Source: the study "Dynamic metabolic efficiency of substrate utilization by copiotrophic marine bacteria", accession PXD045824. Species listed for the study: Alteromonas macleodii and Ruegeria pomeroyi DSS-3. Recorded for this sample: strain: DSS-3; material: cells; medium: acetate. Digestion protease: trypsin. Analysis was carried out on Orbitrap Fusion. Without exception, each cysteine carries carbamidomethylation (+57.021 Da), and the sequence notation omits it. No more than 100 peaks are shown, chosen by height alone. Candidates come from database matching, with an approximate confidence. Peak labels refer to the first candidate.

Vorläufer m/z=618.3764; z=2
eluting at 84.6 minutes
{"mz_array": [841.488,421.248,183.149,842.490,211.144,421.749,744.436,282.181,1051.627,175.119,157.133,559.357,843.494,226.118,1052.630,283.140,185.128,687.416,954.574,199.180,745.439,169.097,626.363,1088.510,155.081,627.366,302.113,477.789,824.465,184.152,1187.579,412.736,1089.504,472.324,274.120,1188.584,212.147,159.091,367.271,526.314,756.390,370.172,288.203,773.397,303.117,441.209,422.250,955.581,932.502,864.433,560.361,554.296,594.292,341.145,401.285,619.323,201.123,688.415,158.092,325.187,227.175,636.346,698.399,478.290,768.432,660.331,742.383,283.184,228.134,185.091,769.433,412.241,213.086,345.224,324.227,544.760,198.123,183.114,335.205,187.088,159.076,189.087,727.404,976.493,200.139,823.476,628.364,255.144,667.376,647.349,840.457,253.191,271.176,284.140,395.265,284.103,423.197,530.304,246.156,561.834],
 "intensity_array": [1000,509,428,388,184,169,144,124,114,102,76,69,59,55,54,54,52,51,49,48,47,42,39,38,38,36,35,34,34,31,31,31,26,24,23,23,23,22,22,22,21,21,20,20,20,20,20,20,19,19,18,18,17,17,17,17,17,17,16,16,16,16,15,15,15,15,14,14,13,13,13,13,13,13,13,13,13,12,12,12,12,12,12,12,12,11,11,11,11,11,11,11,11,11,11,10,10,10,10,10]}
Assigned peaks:
mz,ion
175.119,y1 +R
288.203,y2 +L
401.285,y3 +I
472.324,y4 +A
559.357,y5 +S
687.416,y6 +Q
744.436,y7 +G
841.488,y8 +P
421.248,y8++
954.574,y9 +L
477.789,y9++
1051.627,y10 +P
526.314,y10++
561.834,y11++ +A
185.128,b2 +LA
282.181,b3 +P
395.265,b4 +L
158.092,y1-NH3
271.176,y2-NH3
335.205,y6-H2O++
727.404,y7-NH3
823.476,y8-H2O
824.465,y8-NH3
412.241,y8-H2O++
412.736,y8-NH3++
157.133,a2
367.271,a4
155.081,internal PG
159.076,internal SA
169.097,internal AP
183.149,internal PL-CO
199.180,internal IL-CO
211.144,internal PL
227.175,internal IL
283.140,internal PGQ
370.172,internal PGQS
441.209,internal PGQSA
554.296,internal PGQSAI
184.152,internal PL-CO isotope
212.147,internal PL isotope
283.184,b3 isotope
421.749,y8++ isotope
422.250,y8++ 2nd isotope
478.290,y9++ isotope
560.361,y5 isotope
688.415,y6 isotope
745.439,y7 isotope
842.490,y8 isotope
843.494,y8 2nd isotope
955.581,y9 isotope
1052.630,y10 isotope
Possible identities:
- LAPLPGQSAILR (confidence 99%)
Modified residues: none
Molecular formula: C56H98N16O15
Matched intensity: 83%
Bonds covered: 11 of 11
Protein's organism: Ruegeria pomeroyi
Measured neutral mass: 1234.738 Da
Order taken from the database: none